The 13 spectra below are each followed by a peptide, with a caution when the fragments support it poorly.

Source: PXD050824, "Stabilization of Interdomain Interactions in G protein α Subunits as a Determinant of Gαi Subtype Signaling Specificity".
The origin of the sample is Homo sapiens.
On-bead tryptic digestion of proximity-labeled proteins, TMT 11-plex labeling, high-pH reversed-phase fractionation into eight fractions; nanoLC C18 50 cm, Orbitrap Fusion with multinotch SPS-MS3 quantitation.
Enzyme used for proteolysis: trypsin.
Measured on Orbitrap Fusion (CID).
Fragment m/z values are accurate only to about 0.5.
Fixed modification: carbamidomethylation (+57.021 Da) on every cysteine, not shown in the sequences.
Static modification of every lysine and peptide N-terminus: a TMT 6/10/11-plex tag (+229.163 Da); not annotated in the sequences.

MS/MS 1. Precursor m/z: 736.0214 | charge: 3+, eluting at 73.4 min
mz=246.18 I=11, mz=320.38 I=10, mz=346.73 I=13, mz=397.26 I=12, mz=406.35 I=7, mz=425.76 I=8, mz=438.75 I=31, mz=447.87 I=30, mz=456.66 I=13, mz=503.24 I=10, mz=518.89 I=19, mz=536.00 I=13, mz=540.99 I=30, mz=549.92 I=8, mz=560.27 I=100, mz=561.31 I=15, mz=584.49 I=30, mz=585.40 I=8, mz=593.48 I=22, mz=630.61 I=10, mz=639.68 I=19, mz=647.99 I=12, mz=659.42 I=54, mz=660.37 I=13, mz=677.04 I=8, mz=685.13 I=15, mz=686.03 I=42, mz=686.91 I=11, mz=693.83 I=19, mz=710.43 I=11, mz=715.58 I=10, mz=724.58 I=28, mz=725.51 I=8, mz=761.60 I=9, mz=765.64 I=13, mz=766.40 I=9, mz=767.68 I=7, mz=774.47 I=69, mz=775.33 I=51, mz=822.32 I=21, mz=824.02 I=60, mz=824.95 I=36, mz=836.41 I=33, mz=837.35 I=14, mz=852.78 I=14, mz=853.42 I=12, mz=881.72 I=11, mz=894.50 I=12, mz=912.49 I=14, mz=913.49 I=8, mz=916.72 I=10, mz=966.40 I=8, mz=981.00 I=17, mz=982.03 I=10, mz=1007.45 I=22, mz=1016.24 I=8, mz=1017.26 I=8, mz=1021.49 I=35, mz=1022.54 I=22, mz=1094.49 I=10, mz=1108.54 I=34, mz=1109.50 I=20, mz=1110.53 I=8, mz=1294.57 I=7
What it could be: none found
Observed mass: 2205.042 Da

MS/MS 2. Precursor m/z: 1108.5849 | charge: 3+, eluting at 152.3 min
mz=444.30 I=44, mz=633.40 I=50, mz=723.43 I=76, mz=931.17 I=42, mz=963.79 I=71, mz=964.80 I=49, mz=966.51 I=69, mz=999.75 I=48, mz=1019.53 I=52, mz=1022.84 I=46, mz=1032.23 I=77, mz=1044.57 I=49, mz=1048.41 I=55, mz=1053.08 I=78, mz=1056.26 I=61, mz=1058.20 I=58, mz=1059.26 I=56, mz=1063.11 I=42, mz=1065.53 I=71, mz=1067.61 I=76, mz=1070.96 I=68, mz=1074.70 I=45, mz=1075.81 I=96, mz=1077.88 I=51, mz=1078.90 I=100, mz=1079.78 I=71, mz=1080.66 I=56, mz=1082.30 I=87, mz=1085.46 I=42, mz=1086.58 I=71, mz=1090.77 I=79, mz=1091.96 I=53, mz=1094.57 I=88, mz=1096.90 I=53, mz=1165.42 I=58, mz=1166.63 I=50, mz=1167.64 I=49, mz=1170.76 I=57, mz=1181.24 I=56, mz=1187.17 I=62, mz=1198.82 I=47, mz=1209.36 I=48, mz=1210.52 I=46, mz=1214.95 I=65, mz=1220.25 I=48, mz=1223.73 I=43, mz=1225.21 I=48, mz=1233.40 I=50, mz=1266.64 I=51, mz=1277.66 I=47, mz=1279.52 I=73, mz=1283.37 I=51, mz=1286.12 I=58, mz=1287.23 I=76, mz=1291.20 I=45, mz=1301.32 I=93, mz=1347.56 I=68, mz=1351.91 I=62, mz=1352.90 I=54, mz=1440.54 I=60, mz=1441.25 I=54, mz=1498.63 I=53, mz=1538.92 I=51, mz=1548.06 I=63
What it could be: unidentified
Observed mass: 3322.733 Da

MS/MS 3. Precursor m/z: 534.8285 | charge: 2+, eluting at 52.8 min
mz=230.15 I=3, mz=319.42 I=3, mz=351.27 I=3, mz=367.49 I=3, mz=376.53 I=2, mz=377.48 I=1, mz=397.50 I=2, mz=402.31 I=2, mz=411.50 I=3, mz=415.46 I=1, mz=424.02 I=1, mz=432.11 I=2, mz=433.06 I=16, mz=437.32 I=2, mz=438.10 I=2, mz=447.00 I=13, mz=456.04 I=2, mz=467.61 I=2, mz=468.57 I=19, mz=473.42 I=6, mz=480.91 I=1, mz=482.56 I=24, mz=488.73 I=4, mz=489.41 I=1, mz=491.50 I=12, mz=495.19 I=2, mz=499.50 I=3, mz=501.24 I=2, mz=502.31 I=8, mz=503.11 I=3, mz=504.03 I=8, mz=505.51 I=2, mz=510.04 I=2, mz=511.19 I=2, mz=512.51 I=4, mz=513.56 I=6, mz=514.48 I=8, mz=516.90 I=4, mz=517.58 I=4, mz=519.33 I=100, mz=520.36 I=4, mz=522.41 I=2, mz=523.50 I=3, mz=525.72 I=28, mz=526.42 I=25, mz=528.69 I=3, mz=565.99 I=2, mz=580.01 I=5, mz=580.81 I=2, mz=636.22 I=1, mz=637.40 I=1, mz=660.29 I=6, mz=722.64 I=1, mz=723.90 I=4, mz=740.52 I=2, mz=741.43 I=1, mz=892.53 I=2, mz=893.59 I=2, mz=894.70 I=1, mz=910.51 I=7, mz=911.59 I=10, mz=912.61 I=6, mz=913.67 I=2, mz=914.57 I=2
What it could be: unidentified
Observed mass: 1067.642 Da

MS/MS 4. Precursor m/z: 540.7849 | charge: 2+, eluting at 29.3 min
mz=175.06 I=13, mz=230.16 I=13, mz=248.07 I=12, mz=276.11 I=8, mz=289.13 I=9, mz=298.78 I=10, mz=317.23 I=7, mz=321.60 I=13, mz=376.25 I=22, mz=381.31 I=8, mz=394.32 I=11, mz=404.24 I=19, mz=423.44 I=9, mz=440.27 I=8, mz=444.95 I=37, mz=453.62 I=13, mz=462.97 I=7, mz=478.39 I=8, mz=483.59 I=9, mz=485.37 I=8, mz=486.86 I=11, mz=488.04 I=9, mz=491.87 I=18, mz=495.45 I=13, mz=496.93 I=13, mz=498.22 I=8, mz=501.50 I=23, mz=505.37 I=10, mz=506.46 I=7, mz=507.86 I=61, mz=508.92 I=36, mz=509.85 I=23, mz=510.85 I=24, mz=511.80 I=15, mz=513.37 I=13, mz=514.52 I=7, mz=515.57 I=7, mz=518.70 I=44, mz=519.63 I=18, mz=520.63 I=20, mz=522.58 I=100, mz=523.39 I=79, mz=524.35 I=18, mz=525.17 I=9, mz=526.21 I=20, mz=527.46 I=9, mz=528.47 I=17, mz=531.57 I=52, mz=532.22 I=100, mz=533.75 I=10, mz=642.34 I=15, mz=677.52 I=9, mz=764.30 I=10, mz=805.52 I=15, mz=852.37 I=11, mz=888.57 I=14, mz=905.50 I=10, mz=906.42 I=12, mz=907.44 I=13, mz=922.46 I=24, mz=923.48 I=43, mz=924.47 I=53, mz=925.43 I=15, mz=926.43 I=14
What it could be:
1) SSHTYTR [40%]
Observed mass: 1079.555 Da
Fragment annotation:
mz=175.06 I=13 label=y1, mz=230.16 I=13 label=unknown, mz=248.07 I=12 label=unknown, mz=276.11 I=8 label=y2, mz=289.13 I=9 label=a1, mz=298.78 I=10 label=unknown, mz=317.23 I=7 label=b1, mz=321.60 I=13 label=unknown, mz=376.25 I=22 label=a2, mz=381.31 I=8 label=unknown, mz=394.32 I=11 label=unknown, mz=404.24 I=19 label=b2, mz=423.44 I=9 label=unknown, mz=440.27 I=8 label=unknown, mz=444.95 I=37 label=unknown, mz=453.62 I=13 label=unknown, mz=462.97 I=7 label=unknown, mz=478.39 I=8 label=unknown, mz=483.59 I=9 label=unknown, mz=485.37 I=8 label=unknown, mz=486.86 I=11 label=unknown, mz=488.04 I=9 label=unknown, mz=491.87 I=18 label=unknown, mz=495.45 I=13 label=unknown, mz=496.93 I=13 label=unknown, mz=498.22 I=8 label=unknown, mz=501.50 I=23 label=unknown, mz=505.37 I=10 label=unknown, mz=506.46 I=7 label=unknown, mz=507.86 I=61 label=unknown, mz=508.92 I=36 label=unknown, mz=509.85 I=23 label=unknown, mz=510.85 I=24 label=unknown, mz=511.80 I=15 label=unknown, mz=513.37 I=13 label=a3, mz=514.52 I=7 label=unknown, mz=515.57 I=7 label=unknown, mz=518.70 I=44 label=unknown, mz=519.63 I=18 label=unknown, mz=520.63 I=20 label=unknown, mz=522.58 I=100 label=unknown, mz=523.39 I=79 label=unknown, mz=524.35 I=18 label=unknown, mz=525.17 I=9 label=unknown, mz=526.21 I=20 label=unknown, mz=527.46 I=9 label=unknown, mz=528.47 I=17 label=unknown, mz=531.57 I=52 label=precursor-H2O^2, mz=532.22 I=100 label=unknown, mz=533.75 I=10 label=unknown, mz=642.34 I=15 label=b4, mz=677.52 I=9 label=y5, mz=764.30 I=10 label=y6, mz=805.52 I=15 label=b5, mz=852.37 I=11 label=unknown, mz=888.57 I=14 label=unknown, mz=905.50 I=10 label=unknown, mz=906.42 I=12 label=b6, mz=907.44 I=13 label=unknown, mz=922.46 I=24 label=unknown, mz=923.48 I=43 label=unknown, mz=924.47 I=53 label=unknown, mz=925.43 I=15 label=unknown, mz=926.43 I=14 label=unknown

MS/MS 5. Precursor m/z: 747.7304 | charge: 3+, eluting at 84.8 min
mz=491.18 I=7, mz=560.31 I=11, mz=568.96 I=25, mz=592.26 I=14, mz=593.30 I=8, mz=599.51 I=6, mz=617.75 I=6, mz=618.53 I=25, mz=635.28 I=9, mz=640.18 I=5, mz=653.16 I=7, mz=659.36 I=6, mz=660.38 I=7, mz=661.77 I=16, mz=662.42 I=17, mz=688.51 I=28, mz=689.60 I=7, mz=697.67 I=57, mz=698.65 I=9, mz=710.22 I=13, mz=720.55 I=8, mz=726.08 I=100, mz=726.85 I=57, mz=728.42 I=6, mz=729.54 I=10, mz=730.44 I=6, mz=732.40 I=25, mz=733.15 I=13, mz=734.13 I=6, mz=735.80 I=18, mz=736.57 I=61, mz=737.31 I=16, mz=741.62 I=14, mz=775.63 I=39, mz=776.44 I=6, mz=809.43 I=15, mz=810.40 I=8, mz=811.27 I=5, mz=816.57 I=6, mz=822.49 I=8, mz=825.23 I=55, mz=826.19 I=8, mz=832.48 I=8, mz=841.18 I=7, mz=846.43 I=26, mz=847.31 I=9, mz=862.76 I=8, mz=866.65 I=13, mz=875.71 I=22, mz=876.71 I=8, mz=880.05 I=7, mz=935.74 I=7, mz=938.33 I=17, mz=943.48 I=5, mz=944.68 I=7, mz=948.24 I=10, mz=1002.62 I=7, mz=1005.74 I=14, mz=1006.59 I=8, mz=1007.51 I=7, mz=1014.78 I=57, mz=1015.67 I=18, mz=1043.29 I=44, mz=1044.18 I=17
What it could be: not identified
Observed mass: 2240.169 Da

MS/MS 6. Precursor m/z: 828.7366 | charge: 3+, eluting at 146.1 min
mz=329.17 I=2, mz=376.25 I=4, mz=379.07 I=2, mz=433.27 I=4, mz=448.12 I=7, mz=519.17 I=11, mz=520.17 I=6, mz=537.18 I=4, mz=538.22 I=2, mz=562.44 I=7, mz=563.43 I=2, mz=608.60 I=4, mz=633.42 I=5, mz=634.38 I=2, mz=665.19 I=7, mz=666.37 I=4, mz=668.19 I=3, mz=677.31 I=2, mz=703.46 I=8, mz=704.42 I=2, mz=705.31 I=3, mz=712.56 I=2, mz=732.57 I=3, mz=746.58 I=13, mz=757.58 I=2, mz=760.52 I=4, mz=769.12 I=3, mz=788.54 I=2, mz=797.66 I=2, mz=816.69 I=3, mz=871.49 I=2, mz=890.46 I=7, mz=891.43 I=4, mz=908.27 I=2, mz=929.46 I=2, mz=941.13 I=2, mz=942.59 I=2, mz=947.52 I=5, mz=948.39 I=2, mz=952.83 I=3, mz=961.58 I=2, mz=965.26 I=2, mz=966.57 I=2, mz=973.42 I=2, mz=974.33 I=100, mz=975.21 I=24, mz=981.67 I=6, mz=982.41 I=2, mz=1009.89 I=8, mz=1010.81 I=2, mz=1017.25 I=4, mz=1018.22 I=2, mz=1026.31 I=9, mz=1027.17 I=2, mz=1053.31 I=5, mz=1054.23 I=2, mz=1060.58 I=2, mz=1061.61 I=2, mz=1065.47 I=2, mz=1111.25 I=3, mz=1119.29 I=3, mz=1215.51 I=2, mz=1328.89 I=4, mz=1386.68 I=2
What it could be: none found
Observed mass: 2483.188 Da

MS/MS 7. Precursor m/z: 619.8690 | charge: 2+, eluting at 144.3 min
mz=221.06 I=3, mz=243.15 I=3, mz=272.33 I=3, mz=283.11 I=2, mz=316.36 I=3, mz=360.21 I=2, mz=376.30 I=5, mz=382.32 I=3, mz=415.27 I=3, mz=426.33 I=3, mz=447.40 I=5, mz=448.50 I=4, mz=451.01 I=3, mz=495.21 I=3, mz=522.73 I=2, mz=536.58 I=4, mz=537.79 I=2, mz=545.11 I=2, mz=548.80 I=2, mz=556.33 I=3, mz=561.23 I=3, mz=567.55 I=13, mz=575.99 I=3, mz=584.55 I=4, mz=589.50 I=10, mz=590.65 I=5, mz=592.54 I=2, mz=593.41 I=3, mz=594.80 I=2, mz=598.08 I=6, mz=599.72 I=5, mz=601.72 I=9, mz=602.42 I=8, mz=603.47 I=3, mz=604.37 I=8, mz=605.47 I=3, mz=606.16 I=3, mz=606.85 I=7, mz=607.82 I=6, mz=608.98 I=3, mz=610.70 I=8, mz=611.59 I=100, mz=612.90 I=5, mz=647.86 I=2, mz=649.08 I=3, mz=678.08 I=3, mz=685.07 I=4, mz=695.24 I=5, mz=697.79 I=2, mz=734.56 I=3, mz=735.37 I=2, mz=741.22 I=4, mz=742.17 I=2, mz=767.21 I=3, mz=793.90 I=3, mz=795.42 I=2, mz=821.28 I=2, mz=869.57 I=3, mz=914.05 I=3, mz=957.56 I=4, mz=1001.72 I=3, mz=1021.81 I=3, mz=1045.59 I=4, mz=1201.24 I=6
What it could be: no confident match
Observed mass: 1237.723 Da

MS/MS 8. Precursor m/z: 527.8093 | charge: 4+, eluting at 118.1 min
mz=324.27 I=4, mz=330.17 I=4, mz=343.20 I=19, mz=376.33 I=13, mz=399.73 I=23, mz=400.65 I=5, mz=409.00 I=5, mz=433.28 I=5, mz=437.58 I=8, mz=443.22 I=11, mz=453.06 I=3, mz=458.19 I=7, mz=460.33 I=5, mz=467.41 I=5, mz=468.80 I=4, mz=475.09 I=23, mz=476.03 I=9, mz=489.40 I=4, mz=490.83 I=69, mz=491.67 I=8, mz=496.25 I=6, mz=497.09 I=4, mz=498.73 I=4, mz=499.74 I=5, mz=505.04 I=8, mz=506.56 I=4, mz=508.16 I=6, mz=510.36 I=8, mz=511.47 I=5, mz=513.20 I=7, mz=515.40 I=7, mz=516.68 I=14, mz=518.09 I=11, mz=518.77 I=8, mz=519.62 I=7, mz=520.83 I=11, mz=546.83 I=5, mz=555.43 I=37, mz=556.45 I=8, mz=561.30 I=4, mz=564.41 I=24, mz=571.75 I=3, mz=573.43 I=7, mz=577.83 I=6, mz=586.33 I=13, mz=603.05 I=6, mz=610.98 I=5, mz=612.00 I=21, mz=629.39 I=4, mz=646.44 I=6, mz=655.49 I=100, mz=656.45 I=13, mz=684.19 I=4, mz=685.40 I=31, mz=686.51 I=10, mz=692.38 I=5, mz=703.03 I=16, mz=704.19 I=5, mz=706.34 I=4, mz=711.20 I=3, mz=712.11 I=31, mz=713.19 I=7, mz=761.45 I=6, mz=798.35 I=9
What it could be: no confident match
Observed mass: 2107.208 Da

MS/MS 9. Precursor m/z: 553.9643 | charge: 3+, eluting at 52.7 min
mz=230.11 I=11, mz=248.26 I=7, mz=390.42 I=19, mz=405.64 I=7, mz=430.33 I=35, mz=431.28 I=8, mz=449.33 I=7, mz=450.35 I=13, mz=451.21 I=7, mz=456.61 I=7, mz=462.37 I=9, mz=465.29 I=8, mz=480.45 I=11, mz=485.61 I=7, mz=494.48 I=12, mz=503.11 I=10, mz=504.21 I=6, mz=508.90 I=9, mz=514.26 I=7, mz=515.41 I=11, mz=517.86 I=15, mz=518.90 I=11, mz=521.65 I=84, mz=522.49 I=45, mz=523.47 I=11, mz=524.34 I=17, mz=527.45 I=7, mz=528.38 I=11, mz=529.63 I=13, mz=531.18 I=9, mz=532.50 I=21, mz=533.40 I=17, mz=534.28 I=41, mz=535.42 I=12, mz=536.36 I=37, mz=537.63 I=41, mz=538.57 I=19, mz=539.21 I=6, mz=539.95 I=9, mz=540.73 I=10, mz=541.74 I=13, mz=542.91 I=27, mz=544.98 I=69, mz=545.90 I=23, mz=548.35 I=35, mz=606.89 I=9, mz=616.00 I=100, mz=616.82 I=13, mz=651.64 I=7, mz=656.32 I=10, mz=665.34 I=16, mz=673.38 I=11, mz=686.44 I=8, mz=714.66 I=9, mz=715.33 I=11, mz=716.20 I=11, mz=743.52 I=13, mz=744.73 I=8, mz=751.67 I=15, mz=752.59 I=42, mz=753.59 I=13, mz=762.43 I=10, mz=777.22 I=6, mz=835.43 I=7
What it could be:
1) YRTEAHQDVVGR [85%]
Formula: C68[13C]4H115N22[15N]O22
Matched intensity: 23%
Cleavages seen: 6 of 11
Observed mass: 1658.871 Da
Fragment annotation:
mz=230.11 I=11 label=unknown, mz=248.26 I=7 label=unknown, mz=390.42 I=19 label=b4^2, mz=405.64 I=7 label=y7^2, mz=430.33 I=35 label=y4, mz=431.28 I=8 label=y4 M+1, mz=449.33 I=7 label=unknown, mz=450.35 I=13 label=unknown, mz=451.21 I=7 label=unknown, mz=456.61 I=7 label=unknown, mz=462.37 I=9 label=unknown, mz=465.29 I=8 label=unknown, mz=480.45 I=11 label=unknown, mz=485.61 I=7 label=unknown, mz=494.48 I=12 label=b6^2, mz=503.11 I=10 label=unknown, mz=504.21 I=6 label=unknown, mz=508.90 I=9 label=unknown, mz=514.26 I=7 label=unknown, mz=515.41 I=11 label=unknown, mz=517.86 I=15 label=unknown, mz=518.90 I=11 label=unknown, mz=521.65 I=84 label=unknown, mz=522.49 I=45 label=unknown, mz=523.47 I=11 label=unknown, mz=524.34 I=17 label=unknown, mz=527.45 I=7 label=unknown, mz=528.38 I=11 label=unknown, mz=529.63 I=13 label=unknown, mz=531.18 I=9 label=unknown, mz=532.50 I=21 label=unknown, mz=533.40 I=17 label=unknown, mz=534.28 I=41 label=unknown, mz=535.42 I=12 label=unknown, mz=536.36 I=37 label=unknown, mz=537.63 I=41 label=unknown, mz=538.57 I=19 label=unknown, mz=539.21 I=6 label=unknown, mz=539.95 I=9 label=unknown, mz=540.73 I=10 label=unknown, mz=541.74 I=13 label=unknown, mz=542.91 I=27 label=unknown, mz=544.98 I=69 label=unknown, mz=545.90 I=23 label=unknown, mz=548.35 I=35 label=precursor-H2O^3, mz=606.89 I=9 label=unknown, mz=616.00 I=100 label=b8^2, mz=616.82 I=13 label=unknown, mz=651.64 I=7 label=unknown, mz=656.32 I=10 label=unknown, mz=665.34 I=16 label=b9^2, mz=673.38 I=11 label=y6, mz=686.44 I=8 label=unknown, mz=714.66 I=9 label=unknown, mz=715.33 I=11 label=unknown, mz=716.20 I=11 label=unknown, mz=743.52 I=13 label=b11^2, mz=744.73 I=8 label=unknown, mz=751.67 I=15 label=unknown, mz=752.59 I=42 label=unknown, mz=753.59 I=13 label=unknown, mz=762.43 I=10 label=b4-NH3, mz=777.22 I=6 label=unknown, mz=835.43 I=7 label=unknown

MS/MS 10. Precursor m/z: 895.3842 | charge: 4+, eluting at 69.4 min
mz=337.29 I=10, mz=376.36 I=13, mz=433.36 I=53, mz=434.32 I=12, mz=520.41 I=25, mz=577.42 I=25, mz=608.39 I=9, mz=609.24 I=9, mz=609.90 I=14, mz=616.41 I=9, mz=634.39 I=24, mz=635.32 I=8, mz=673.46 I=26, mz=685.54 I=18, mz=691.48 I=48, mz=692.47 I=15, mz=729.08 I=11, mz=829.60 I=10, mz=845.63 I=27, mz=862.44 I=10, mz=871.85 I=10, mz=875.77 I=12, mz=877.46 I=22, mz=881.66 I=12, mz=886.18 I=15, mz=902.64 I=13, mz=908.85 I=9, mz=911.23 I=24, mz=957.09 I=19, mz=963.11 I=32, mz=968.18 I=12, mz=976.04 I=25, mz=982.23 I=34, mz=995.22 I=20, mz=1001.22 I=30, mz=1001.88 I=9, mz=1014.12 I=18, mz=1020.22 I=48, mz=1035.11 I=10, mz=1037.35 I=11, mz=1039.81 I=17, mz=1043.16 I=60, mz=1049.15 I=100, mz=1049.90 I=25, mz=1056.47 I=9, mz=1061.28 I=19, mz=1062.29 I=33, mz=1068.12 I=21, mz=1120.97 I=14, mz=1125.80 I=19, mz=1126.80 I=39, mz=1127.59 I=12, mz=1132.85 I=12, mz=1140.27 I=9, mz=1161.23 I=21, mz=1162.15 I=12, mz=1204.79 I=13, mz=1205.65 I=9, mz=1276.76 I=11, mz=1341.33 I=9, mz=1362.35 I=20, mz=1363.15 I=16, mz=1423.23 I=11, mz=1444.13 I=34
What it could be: no confident match
Observed mass: 3577.508 Da

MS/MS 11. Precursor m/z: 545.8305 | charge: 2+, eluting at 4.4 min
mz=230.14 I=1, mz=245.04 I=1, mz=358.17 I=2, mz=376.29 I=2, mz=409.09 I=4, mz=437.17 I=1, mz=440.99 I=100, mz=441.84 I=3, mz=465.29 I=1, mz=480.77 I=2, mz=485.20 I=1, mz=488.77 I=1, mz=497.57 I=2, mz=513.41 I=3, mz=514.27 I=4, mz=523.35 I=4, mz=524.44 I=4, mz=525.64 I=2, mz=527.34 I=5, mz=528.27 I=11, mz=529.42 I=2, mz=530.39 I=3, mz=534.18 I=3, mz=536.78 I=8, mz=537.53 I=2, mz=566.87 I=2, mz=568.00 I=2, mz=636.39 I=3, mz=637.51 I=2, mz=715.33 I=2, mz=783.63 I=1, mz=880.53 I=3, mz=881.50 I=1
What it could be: no confident match
Observed mass: 1089.646 Da

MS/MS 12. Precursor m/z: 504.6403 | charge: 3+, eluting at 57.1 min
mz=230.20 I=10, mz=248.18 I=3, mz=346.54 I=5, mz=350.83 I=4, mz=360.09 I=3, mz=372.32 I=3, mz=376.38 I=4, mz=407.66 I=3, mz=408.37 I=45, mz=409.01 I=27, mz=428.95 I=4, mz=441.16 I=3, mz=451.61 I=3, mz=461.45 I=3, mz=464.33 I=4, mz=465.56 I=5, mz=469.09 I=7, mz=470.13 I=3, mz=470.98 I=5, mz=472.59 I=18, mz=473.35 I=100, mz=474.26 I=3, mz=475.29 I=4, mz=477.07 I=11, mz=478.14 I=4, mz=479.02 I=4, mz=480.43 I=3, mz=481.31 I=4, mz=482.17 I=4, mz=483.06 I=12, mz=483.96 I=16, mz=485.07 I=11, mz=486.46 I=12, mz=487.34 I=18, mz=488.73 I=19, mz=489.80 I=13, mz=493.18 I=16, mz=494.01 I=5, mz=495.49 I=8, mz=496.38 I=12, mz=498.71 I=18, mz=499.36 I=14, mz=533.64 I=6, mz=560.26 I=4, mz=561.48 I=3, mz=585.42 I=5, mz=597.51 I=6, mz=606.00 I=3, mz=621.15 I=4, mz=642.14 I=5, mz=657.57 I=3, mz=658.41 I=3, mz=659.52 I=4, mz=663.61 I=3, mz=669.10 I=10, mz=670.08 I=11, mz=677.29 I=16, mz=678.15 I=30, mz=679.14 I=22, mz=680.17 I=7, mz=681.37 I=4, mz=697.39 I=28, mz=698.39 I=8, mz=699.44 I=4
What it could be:
1) IKDHLQSGR [75%]
Observed mass: 1510.899 Da
Fragment annotation:
mz=230.20 I=10 label=unknown, mz=248.18 I=3 label=unknown, mz=346.54 I=5 label=unknown, mz=350.83 I=4 label=unknown, mz=360.09 I=3 label=unknown, mz=372.32 I=3 label=unknown, mz=376.38 I=4 label=unknown, mz=407.66 I=3 label=unknown, mz=408.37 I=45 label=b3^2, mz=409.01 I=27 label=unknown, mz=428.95 I=4 label=unknown, mz=441.16 I=3 label=unknown, mz=451.61 I=3 label=unknown, mz=461.45 I=3 label=unknown, mz=464.33 I=4 label=unknown, mz=465.56 I=5 label=unknown, mz=469.09 I=7 label=unknown, mz=470.13 I=3 label=unknown, mz=470.98 I=5 label=unknown, mz=472.59 I=18 label=unknown, mz=473.35 I=100 label=unknown, mz=474.26 I=3 label=unknown, mz=475.29 I=4 label=unknown, mz=477.07 I=11 label=b4^2, mz=478.14 I=4 label=unknown, mz=479.02 I=4 label=unknown, mz=480.43 I=3 label=unknown, mz=481.31 I=4 label=unknown, mz=482.17 I=4 label=unknown, mz=483.06 I=12 label=unknown, mz=483.96 I=16 label=unknown, mz=485.07 I=11 label=unknown, mz=486.46 I=12 label=unknown, mz=487.34 I=18 label=unknown, mz=488.73 I=19 label=unknown, mz=489.80 I=13 label=unknown, mz=493.18 I=16 label=unknown, mz=494.01 I=5 label=unknown, mz=495.49 I=8 label=unknown, mz=496.38 I=12 label=unknown, mz=498.71 I=18 label=precursor-H2O^3, mz=499.36 I=14 label=unknown, mz=533.64 I=6 label=unknown, mz=560.26 I=4 label=y5, mz=561.48 I=3 label=unknown, mz=585.42 I=5 label=unknown, mz=597.51 I=6 label=unknown, mz=606.00 I=3 label=unknown, mz=621.15 I=4 label=unknown, mz=642.14 I=5 label=unknown, mz=657.57 I=3 label=unknown, mz=658.41 I=3 label=unknown, mz=659.52 I=4 label=unknown, mz=663.61 I=3 label=unknown, mz=669.10 I=10 label=unknown, mz=670.08 I=11 label=unknown, mz=677.29 I=16 label=unknown, mz=678.15 I=30 label=unknown, mz=679.14 I=22 label=unknown, mz=680.17 I=7 label=unknown, mz=681.37 I=4 label=unknown, mz=697.39 I=28 label=y6, mz=698.39 I=8 label=y6 M+1, mz=699.44 I=4 label=unknown

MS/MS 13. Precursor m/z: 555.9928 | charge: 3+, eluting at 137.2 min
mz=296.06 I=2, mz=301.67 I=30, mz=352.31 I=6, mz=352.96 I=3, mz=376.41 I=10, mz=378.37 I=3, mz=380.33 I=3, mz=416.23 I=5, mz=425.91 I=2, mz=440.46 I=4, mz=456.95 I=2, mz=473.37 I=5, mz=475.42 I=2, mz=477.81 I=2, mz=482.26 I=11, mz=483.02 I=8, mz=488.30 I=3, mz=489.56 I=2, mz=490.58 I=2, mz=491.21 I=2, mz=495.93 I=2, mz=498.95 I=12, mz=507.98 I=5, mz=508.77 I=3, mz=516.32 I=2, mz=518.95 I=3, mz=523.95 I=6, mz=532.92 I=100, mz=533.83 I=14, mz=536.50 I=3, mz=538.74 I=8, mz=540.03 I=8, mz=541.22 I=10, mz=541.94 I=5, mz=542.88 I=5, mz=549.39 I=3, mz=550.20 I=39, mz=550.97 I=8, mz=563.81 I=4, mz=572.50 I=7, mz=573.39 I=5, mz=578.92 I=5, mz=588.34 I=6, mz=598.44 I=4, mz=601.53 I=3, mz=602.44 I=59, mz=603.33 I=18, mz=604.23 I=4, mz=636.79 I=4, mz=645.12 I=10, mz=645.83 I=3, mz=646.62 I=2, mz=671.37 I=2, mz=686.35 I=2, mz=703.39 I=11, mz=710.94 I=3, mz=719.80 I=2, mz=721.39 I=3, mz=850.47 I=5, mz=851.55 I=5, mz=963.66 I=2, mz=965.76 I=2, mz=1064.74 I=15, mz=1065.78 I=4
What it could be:
1) FSLCILTPEK [80%]
Observed mass: 1664.957 Da
Fragment annotation:
mz=296.06 I=2 label=unknown, mz=301.67 I=30 label=y3^2, mz=352.31 I=6 label=unknown, mz=352.96 I=3 label=unknown, mz=376.41 I=10 label=y1, mz=378.37 I=3 label=unknown, mz=380.33 I=3 label=unknown, mz=416.23 I=5 label=unknown, mz=425.91 I=2 label=unknown, mz=440.46 I=4 label=unknown, mz=456.95 I=2 label=unknown, mz=473.37 I=5 label=unknown, mz=475.42 I=2 label=unknown, mz=477.81 I=2 label=unknown, mz=482.26 I=11 label=b6^2, mz=483.02 I=8 label=unknown, mz=488.30 I=3 label=unknown, mz=489.56 I=2 label=unknown, mz=490.58 I=2 label=unknown, mz=491.21 I=2 label=unknown, mz=495.93 I=2 label=unknown, mz=498.95 I=12 label=unknown, mz=507.98 I=5 label=unknown, mz=508.77 I=3 label=unknown, mz=516.32 I=2 label=unknown, mz=518.95 I=3 label=unknown, mz=523.95 I=6 label=unknown, mz=532.92 I=100 label=b7^2, mz=533.83 I=14 label=unknown, mz=536.50 I=3 label=unknown, mz=538.74 I=8 label=unknown, mz=540.03 I=8 label=unknown, mz=541.22 I=10 label=unknown, mz=541.94 I=5 label=unknown, mz=542.88 I=5 label=unknown, mz=549.39 I=3 label=unknown, mz=550.20 I=39 label=precursor-H2O^3, mz=550.97 I=8 label=unknown, mz=563.81 I=4 label=unknown, mz=572.50 I=7 label=unknown, mz=573.39 I=5 label=unknown, mz=578.92 I=5 label=unknown, mz=588.34 I=6 label=unknown, mz=598.44 I=4 label=unknown, mz=601.53 I=3 label=unknown, mz=602.44 I=59 label=y3, mz=603.33 I=18 label=y3 M+1, mz=604.23 I=4 label=unknown, mz=636.79 I=4 label=unknown, mz=645.12 I=10 label=unknown, mz=645.83 I=3 label=unknown, mz=646.62 I=2 label=unknown, mz=671.37 I=2 label=unknown, mz=686.35 I=2 label=unknown, mz=703.39 I=11 label=y4, mz=710.94 I=3 label=unknown, mz=719.80 I=2 label=unknown, mz=721.39 I=3 label=unknown, mz=850.47 I=5 label=b5, mz=851.55 I=5 label=unknown, mz=963.66 I=2 label=b6, mz=965.76 I=2 label=unknown, mz=1064.74 I=15 label=b7, mz=1065.78 I=4 label=b7 M+1